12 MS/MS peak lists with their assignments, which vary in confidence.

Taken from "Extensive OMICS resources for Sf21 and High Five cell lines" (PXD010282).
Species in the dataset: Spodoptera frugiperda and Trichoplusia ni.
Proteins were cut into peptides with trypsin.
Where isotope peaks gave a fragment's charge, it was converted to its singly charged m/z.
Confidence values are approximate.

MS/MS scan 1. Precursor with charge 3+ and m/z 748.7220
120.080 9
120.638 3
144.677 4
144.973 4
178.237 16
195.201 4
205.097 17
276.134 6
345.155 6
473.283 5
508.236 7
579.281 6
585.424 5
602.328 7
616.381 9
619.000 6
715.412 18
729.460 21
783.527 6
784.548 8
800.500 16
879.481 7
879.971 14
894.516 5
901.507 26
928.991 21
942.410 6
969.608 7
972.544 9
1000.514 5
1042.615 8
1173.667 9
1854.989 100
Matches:
- FGANPPENMLMEIALAEIRK, probability 90%
Explained peaks: {"F immonium": 120.080, "b2": 205.097, "b3": 276.134, "y5": 616.381, "y6": 729.460, "y7": 800.500, "y15 2+": 879.481, "y9": 1042.615, "y10": 1173.667, "y16": 1854.989}

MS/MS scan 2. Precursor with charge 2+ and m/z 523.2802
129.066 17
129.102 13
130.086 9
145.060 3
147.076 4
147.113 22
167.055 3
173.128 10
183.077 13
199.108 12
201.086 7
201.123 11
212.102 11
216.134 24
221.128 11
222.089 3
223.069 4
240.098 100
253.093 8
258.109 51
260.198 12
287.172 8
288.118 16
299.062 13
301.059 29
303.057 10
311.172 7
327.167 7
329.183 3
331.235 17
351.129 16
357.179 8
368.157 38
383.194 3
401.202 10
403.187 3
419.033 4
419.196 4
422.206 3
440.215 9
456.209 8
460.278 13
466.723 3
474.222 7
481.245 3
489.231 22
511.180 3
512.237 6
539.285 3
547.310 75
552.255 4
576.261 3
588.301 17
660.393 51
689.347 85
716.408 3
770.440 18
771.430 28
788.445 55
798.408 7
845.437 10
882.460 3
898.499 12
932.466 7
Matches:
- EQQLSEALK, probability 99%
Explained peaks: {"y1-H2O": 129.102, "y1-NH3": 130.086, "y1": 147.113, "int LS-CO": 173.128, "int EA-H2O": 183.077, "int EA": 201.086, "int LS": 201.123, "b2-H2O": 240.098, "b2": 258.109, "y2": 260.198, "int SEA": 288.118, "int QLS-H2O": 311.172, "int QLS": 329.183, "y3": 331.235, "b3-H2O": 368.157, "int LSEA": 401.202, "y4": 460.278, "b4-H2O": 481.245, "y5": 547.310, "y6": 660.393, "y7-H2O": 770.440, "y7-NH3": 771.430, "y7": 788.445, "y8-H2O": 898.499}

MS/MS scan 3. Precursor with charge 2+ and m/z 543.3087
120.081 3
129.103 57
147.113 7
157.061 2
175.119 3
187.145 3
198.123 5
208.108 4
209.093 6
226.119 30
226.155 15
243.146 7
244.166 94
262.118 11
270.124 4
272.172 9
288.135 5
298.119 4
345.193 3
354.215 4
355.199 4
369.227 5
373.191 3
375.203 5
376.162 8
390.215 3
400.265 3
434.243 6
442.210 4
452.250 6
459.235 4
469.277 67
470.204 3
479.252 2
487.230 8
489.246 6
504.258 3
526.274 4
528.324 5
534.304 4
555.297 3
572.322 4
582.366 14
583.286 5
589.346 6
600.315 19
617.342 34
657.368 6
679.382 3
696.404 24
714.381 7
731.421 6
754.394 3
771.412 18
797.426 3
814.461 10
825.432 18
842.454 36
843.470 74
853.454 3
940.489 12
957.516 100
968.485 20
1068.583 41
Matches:
- KNFNLPQPK, probability 99%
Explained peaks: {"F immonium": 120.081, "y1-H2O": 129.103, "y1": 147.113, "b2-NH3": 226.119, "y2-H2O": 226.155, "b2": 243.146, "y2": 244.166, "int NF": 262.118, "y3-H2O": 354.215, "y3-NH3": 355.199, "b3-NH3": 373.191, "int FNL": 375.203, "int NFN": 376.162, "b3": 390.215, "y4-NH3": 452.250, "y4": 469.277, "b4-NH3": 487.230, "int NFNL": 489.246, "b4": 504.258, "precursor-H2O 2+": 534.304, "y5": 582.366, "a5": 589.346, "b5-NH3": 600.315, "b5": 617.342, "y6-NH3": 679.382, "y6": 696.404, "a7": 814.461, "b7-NH3": 825.432, "b7": 842.454, "y7": 843.470, "y8-NH3": 940.489, "y8": 957.516}

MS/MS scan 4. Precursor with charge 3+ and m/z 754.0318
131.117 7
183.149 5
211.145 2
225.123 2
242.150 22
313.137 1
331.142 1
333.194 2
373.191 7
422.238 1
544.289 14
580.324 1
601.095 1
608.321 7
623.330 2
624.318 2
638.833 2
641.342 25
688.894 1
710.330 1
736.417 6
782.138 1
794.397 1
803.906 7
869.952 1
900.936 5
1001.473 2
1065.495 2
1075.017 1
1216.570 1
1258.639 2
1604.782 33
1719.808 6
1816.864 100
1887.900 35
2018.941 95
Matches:
- IQMAPDSGGQPDRLC(cam)TLTGSR, probability 90%
Explained peaks: {"b2-NH3": 225.123, "b2": 242.150, "int QMA": 331.142, "b3": 373.191, "y20-NH3 2+": 1065.495, "y15": 1604.782, "y16": 1719.808, "y17": 1816.864, "y18": 1887.900, "y19": 2018.941}

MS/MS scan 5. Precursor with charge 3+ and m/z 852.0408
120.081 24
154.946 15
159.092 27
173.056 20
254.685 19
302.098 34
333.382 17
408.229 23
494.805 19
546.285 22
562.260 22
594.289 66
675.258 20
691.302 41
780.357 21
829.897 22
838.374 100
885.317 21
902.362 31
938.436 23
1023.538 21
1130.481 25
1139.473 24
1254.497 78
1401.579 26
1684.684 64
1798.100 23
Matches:
- VDDEDTNLVEVEEEGTWGENFK, probability 90%
Explained peaks: {"F immonium": 120.081, "W immonium": 159.092, "y3": 408.229, "y5": 594.289, "b6": 675.258, "y6": 780.357, "b8": 902.362, "y8": 938.436, "b10": 1130.481}

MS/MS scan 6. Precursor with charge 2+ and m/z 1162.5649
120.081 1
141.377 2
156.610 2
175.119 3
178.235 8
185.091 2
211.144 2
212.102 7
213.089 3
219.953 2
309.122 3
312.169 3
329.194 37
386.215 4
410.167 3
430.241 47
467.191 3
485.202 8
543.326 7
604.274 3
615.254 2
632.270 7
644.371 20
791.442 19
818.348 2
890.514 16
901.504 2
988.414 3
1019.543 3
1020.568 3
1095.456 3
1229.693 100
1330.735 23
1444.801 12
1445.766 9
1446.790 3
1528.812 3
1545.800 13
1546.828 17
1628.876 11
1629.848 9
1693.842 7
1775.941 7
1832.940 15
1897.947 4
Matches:
- DPNTGFM(ox)TNTPLEVFTITPGR, probability 99%
Explained peaks: {"F immonium": 120.081, "y1": 175.119, "a2": 185.091, "int PL": 211.144, "int PN": 212.102, "b2": 213.089, "b3-H2O": 309.122, "y3-NH3": 312.169, "y3": 329.194, "b4-H2O": 410.167, "y4": 430.241, "b5-H2O": 467.191, "b5": 485.202, "y5": 543.326, "a6": 604.274, "b6": 632.270, "y6": 644.371, "y7": 791.442, "y8": 890.514, "y9": 1019.543, "b10": 1095.456, "y11": 1229.693, "y12": 1330.735, "y13": 1444.801, "y14-NH3": 1528.812, "y14": 1545.800, "y15-CH4SO": 1628.876, "y16-CH4SO": 1775.941}

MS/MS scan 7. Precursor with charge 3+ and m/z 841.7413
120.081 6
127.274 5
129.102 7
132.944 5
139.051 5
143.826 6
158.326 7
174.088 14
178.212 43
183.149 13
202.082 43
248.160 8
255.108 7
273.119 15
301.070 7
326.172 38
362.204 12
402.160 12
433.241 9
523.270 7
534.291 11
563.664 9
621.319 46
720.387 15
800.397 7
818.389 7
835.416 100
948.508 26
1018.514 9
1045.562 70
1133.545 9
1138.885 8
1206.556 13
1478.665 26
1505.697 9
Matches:
- NSAEFLDKIDTEDPIDVSTANTK, probability 99%
Explained peaks: {"F immonium": 120.081, "y1-H2O": 129.102, "a2": 174.088, "b2": 202.082, "y2": 248.160, "b3-H2O": 255.108, "b3": 273.119, "int DPI": 326.172, "y3": 362.204, "b4": 402.160, "y4": 433.241, "y5": 534.291, "y6": 621.319, "y7": 720.387, "y8-NH3": 818.389, "y8": 835.416, "y9": 948.508, "b9": 1018.514, "b10": 1133.545, "b13": 1478.665, "y14": 1505.697}

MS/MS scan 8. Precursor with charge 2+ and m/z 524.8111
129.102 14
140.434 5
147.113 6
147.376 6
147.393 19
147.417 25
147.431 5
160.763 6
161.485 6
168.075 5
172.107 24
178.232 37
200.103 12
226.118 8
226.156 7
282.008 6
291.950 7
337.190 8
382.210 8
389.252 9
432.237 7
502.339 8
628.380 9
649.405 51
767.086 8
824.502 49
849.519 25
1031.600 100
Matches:
- QATVFLNKK, probability 99%
Explained peaks: {"y1-H2O": 129.102, "y1": 147.113, "a2": 172.107, "b2": 200.103, "b4-H2O": 382.210, "y3": 389.252, "y4": 502.339, "y5": 649.405, "y7": 849.519}

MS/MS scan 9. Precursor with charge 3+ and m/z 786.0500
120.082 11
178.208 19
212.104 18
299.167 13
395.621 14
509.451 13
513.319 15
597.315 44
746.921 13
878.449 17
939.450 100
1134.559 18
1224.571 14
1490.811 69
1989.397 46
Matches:
- QVLLGTNTAM(ox)SGPMPNMPPMPR, probability 55%
- QVLLGTNTAMSGPM(ox)PNMPPMPR, probability 5%
The peaks do not settle the modification site.
Explained peaks for the leading candidate: {"int PN": 212.104, "y5 2+": 299.167, "y5": 597.315, "y8": 939.450, "y11": 1224.571}

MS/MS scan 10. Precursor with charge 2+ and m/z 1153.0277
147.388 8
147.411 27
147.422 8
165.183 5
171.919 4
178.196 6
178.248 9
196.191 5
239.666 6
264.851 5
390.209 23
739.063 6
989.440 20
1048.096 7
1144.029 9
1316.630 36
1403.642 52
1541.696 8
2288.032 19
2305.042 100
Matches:
- SQSPIDHHSPYYTSTVDSQR, probability 60%
Explained peaks: {"y3": 390.209, "b9": 989.440, "precursor-H2O 2+": 1144.029, "y11": 1316.630, "y12": 1403.642, "precursor": 2305.042}

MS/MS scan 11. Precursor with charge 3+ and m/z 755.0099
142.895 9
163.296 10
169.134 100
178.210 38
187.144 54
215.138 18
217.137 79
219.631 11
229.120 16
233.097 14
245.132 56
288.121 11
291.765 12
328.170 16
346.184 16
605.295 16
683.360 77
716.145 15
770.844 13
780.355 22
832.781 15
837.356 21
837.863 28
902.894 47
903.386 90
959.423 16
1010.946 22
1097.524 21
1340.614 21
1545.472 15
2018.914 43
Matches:
- LMTIMDSMNEGELDHRDGAK, probability 90%
Explained peaks: {"int TI-CO": 187.144, "int TI": 215.138, "a2": 217.137, "int LD": 229.120, "int MT": 233.097, "b2": 245.132, "b3-H2O": 328.170, "b3": 346.184, "y6": 683.360, "y14-H2O 2+": 770.844, "y15 2+": 837.356, "y15 2+ 13C": 837.863, "y16 2+": 902.894, "y17 2+": 959.423, "y10": 1097.524, "y12": 1340.614, "y18": 2018.914}

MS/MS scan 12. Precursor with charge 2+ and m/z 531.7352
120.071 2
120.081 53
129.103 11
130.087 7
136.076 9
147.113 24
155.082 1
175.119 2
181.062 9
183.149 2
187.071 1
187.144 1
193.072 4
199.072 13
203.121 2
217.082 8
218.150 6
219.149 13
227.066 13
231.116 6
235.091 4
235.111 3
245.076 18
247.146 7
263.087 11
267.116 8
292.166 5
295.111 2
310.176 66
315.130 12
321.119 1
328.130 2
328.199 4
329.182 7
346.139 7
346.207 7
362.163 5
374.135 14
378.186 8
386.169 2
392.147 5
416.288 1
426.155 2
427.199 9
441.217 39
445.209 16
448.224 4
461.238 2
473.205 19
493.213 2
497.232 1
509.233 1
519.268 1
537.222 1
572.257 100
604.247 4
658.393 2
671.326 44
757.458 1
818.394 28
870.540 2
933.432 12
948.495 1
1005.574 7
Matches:
- EDFVMMYK, probability 99%
Explained peaks: {"F immonium": 120.081, "y1-H2O": 129.103, "y1-NH3": 130.087, "Y immonium": 136.076, "y1": 147.113, "int VM-CO": 203.121, "a2": 217.082, "int FV-CO": 219.149, "b2-H2O": 227.066, "int VM": 231.116, "int MM-CO": 235.091, "b2": 245.076, "int FV": 247.146, "int MM": 263.087, "int MY-CO": 267.116, "y2-H2O": 292.166, "int MY": 295.111, "y2": 310.176, "b3-H2O": 374.135, "int FVM": 378.186, "b3": 392.147, "int MMY": 426.155, "y3": 441.217, "b4-H2O": 473.205, "int DFVM": 493.213, "y4": 572.257, "b5-H2O": 604.247, "y5": 671.326, "y6": 818.394}